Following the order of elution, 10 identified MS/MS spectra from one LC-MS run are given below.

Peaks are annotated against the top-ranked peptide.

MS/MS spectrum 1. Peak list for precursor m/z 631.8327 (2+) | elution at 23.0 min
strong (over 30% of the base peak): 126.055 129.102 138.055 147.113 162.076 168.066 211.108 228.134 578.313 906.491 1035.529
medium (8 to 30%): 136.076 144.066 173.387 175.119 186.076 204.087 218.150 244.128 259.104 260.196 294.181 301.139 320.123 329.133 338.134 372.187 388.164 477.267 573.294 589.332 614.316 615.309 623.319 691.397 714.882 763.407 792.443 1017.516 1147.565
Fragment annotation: y1 147.113, y5 477.267, y6 578.313, y7 691.397, y8 792.443, y9 906.491, y10 1035.529, b2 228.134, y1-18 129.102, y10-18 1017.516, y11-18(2+) 573.294, b2-17 211.108, precursor-17(2+) 623.319
Best match: VQENTLTGTATK 0.99
Modifications: none; Chemical formula: C52H91N15O21; Monoisotopic mass: 1261.6514 Da; Precursor error: -0.4 ppm; Cleavages seen: 7 of 11; Residues whose order the peaks leave open: V1-Q2, G8-T11

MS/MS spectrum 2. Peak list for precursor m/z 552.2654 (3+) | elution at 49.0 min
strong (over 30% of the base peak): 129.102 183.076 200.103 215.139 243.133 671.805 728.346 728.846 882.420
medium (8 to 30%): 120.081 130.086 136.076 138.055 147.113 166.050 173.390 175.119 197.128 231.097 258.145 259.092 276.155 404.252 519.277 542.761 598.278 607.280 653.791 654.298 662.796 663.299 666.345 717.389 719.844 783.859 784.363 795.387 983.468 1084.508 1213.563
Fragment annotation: y1 147.113, y2 276.155, y3 404.252, y4 519.277, y5 666.345, y6 795.387, y7 882.420, y8 983.468, y9 1084.508, y9(2+) 542.761, y10 1213.563, y10(2+) 607.280, y11(2+) 671.805, y12(2+) 728.346, b2 200.103, y1-18 129.102, y1-17 130.086, y2-18 258.145, y10-18(2+) 598.278, y11-18(2+) 662.796, y13-17(2+) 783.859, b2-17 183.076, internal IE-28 215.139, internal ET 231.097, internal IE 243.133, internal EE 259.092, Imm-F 120.081, y11-18(2+) 13C 663.299, y12(2+) 13C 728.846, y13-17(2+) 13C 784.363
Best match: AQIEETTSEFDKEK 0.99
Modifications: none; Chemical formula: C70H111N17O29; Monoisotopic mass: 1653.7734 Da; Precursor error: +0.6 ppm; Cleavages seen: 12 of 13; Residues whose order the peaks leave open: A1-Q2

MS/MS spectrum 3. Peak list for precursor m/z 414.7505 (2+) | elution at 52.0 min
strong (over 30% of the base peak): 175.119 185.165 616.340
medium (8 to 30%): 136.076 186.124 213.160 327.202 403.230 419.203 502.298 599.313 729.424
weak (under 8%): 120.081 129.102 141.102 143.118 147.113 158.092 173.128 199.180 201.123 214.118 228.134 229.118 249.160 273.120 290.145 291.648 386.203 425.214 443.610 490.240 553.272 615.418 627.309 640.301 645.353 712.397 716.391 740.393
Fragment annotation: y1 175.119, y2 290.145, y3 403.230, y4 502.298, y5 616.340, y6 729.424, b2 213.160, b3 327.202, y1-17 158.092, y2-17 273.120, y3-17 386.203, y5-17 599.313, y6-17 712.397, a2 185.165, internal NV-28 186.124, internal LD-28 201.123, internal NV 214.118, internal IN 228.134, internal LD 229.118
Best match: VINVLDR 0.99
Modifications: none; Chemical formula: C36H65N11O11; Monoisotopic mass: 827.4865 Da; Precursor error: -0.1 ppm; Cleavages seen: 6 of 6; Residues whose order the peaks leave open: none

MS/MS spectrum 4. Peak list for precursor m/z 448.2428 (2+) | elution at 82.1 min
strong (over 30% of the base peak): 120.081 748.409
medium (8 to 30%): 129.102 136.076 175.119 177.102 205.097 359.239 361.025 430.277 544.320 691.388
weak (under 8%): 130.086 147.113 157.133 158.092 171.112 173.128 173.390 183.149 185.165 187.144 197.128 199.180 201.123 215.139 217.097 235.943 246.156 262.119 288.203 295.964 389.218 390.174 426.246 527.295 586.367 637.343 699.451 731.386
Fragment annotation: y1 175.119, y2 246.156, y3 359.239, y4 430.277, y5 544.320, y6 691.388, y7 748.409, b2 205.097, y1-17 158.092, y5-17 527.295, y7-17 731.386, a2 177.102, internal FN 262.119, internal GFNA 390.174, Imm-F 120.081
Best match: FGFNAIAR 0.99
Modifications: none; Chemical formula: C42H62N12O10; Monoisotopic mass: 894.4712 Da; Precursor error: -0.2 ppm; Cleavages seen: 7 of 7; Residues whose order the peaks leave open: none

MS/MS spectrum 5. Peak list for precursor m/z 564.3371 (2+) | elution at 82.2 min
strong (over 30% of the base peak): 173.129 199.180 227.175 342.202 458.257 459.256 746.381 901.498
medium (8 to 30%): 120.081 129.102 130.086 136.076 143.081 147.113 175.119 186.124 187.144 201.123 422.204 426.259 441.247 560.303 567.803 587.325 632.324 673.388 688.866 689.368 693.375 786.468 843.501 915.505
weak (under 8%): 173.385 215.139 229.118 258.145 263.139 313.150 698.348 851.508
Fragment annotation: y1 147.113, y4 459.256, y5 560.303, y6 673.388, y7 786.468, y8 901.498, b2 227.175, b3 342.202, y1-18 129.102, y1-17 130.086, y2-17 258.145, y4-18 441.247, a2 199.180, internal IT-28 187.144, internal ID-28 201.123, internal IT 215.139, internal ID 229.118, internal PSQ 313.150
Best match: LIDIITPSQK 0.99
Modifications: none; Chemical formula: C51H90N12O16; Monoisotopic mass: 1126.6598 Da; Precursor error: -0.1 ppm; Cleavages seen: 6 of 9; Residues whose order the peaks leave open: P7-Q9

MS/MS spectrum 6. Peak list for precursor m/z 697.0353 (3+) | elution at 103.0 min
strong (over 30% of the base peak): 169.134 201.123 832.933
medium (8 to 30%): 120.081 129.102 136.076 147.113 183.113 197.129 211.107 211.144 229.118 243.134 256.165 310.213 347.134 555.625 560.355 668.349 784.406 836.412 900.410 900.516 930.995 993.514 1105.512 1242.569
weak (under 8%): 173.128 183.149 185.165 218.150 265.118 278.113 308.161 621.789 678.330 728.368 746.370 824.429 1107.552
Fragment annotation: y1 147.113, y2 218.150, y7 746.370, y12 1105.512, y13 1242.569, y13(2+) 621.789, y14(2+) 678.330, y16(2+) 784.406, y17(2+) 832.933, y19(2+) 930.995, b2 229.118, y1-18 129.102, b2-18 211.107, b3-18 308.161, a2 201.123, internal VP-28 169.134, internal PL-28 183.149, internal VP 197.129, internal PL 211.144, internal VPL 310.213, internal PLVLH 560.355
Best match: EVPVPLVLHGGSGTGDENLAK 0.90
Modifications: none; Chemical formula: C91H149N25O31; Monoisotopic mass: 2088.0851 Da; Precursor error: -0.5 ppm; Cleavages seen: 9 of 20; Residues whose order the peaks leave open: E1-V2, P3-V4, L6-V7, G10-T14, G15-L19

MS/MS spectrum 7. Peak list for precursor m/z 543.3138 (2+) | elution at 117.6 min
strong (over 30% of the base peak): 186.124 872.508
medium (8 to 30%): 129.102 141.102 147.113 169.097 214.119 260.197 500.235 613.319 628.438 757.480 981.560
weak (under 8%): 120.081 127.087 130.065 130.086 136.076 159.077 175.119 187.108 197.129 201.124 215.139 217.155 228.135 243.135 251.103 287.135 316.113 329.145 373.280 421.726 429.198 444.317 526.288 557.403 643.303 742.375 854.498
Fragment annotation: y1 147.113, y2 260.197, y3 373.280, y4 444.317, y5 557.403, y6 628.438, y7 757.480, y8 872.508, b2 214.119, b3 329.145, y1-18 129.102, y1-17 130.086, y8-18 854.498, a2 186.124, internal DEA 316.113, internal DEAL 429.198
Best match: NVDEALAILK 0.99
Modifications: none; Chemical formula: C48H84N12O16; Monoisotopic mass: 1084.6128 Da; Precursor error: +0.2 ppm; Cleavages seen: 8 of 9; Residues whose order the peaks leave open: N1-V2

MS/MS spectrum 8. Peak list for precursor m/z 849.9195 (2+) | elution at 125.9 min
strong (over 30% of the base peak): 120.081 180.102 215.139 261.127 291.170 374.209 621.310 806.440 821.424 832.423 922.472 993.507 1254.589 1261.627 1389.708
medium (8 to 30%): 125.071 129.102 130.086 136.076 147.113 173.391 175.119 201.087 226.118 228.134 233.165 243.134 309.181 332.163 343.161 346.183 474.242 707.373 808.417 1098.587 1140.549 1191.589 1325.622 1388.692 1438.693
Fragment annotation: y1 175.119, y3 346.183, y4 474.242, y5 621.310, y7 821.424, y8 922.472, y9 993.507, y10 1140.549, y11 1254.589, y12 1325.622, y13 1438.693, b2 261.127, b3 374.209, y12-64 1261.627, internal M(ox)LA 332.163, Imm-F 120.081
Best match: LM(ox)LANM(ox)ATSLFQNGR 0.99
Modifications: oxidation on M2 and oxidation on M6; Chemical formula: C71H119N21O23S2; Monoisotopic mass: 1697.8229 Da; Precursor error: +0.9 ppm; Cleavages seen: 11 of 14; Residues whose order the peaks leave open: L1-M2, S9-L10, N13-G14

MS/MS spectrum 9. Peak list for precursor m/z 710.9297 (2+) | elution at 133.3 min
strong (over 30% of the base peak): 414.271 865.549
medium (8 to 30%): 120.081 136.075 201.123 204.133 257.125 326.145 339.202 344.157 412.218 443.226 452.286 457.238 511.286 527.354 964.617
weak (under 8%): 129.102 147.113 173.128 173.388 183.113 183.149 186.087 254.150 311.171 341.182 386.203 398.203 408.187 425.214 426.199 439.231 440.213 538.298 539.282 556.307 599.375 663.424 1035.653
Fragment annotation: y1 147.113, y2 204.133, y4 414.271, y5 527.354, y8 865.549, y9 964.617, y10 1035.653, b2 201.123, b4 386.203, b5 457.238, b6 556.307, y1-18 129.102, b2-18 183.113, b3-18 254.150, b5-18 439.231, b5-17 440.213, b6-18 538.298, b6-17 539.282, a2 173.128, internal AN 186.087, internal ANA 257.125, internal PIQ 339.202, internal SANA 344.157, internal PIQI 452.286
Best match: LSANAVPIQIPIGK 0.99
Modifications: none; Chemical formula: C65H113N17O18; Monoisotopic mass: 1419.8449 Da; Precursor error: -0.1 ppm; Cleavages seen: 8 of 13; Residues whose order the peaks leave open: L1-S2, A3-N4, P7-Q9, P11-I12

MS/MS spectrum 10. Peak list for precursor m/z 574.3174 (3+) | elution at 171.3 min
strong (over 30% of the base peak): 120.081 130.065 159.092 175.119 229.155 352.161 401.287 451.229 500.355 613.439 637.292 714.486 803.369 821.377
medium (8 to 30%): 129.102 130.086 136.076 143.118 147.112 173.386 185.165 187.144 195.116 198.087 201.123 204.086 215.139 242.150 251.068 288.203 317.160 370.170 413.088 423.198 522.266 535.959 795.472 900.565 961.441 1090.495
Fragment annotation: y1 175.119, y2 288.203, y3 401.287, y4 500.355, y5 613.439, y6 714.486, y7 900.565, b3 352.161, b4 451.229, b5 522.266, b6 637.292, b8 821.377, b8-18 803.369, b10-18 1090.495, internal TI-28 187.144, internal TI 215.139, internal HVAD 423.198, Imm-W 159.092
Best match: DVHVADPSWTIVLLR 0.99
Modifications: none; Chemical formula: C79H125N21O22; Monoisotopic mass: 1719.9308 Da; Precursor error: -0.3 ppm; Cleavages seen: 11 of 14; Residues whose order the peaks leave open: D1-H3, P7-S8

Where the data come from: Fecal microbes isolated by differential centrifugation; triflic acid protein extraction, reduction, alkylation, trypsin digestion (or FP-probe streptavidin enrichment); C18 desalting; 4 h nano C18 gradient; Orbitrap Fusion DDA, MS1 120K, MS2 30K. Sample conditions: organism: human gut microbiota; material: fecal microbes (stool). Protease: trypsin. How were the spectra acquired? On Orbitrap Fusion, using HCD.